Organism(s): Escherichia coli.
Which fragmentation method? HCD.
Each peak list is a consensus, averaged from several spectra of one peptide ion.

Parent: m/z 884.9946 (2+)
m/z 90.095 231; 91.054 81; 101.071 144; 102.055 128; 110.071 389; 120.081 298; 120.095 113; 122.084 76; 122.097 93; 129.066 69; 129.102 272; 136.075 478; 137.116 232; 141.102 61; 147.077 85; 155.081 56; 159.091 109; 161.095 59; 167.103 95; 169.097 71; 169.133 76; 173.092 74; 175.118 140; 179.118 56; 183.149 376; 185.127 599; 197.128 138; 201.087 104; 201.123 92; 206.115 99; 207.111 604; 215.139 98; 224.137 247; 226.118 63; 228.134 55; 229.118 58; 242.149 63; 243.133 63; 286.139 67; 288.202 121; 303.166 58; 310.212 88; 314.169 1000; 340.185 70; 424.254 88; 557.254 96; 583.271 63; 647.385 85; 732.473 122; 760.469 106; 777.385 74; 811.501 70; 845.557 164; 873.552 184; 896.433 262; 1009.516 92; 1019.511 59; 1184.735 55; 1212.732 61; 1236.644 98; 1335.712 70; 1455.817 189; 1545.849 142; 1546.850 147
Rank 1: GR(+10)PIVNLLPLEQDER(+10)
Assignment confidence: 99%
Other possibilities: n/a
PTMs: a heavy SILAC label on R2 and a heavy SILAC label on R15 | Chemical formula: C64[13C]12H129N15[15N]8O24 | Monoisotopic mass: 1767.9746 Da | Bond coverage: 9 of 14 | Organism: Escherichia coli
Matched peaks:
Q immonium	101.07
E immonium	102.06
y1+	185.13
b2-NH3+	207.11
b2+	224.14
internal-PIV	310.21
y2+	314.17
internal-PLE	340.19
internal-PIVN	424.25
y4+	557.25
internal-PLEQD	583.27
b6+	647.39
a7+	732.47
b7+	760.47
a8+	845.56
b8+	873.55
y7+	896.43
y8+	1009.52
a11+	1184.74
b11+	1212.73
y10+	1236.64
y11+	1335.71
b13+	1455.82
y13+	1545.85
y13+ iso1	1546.85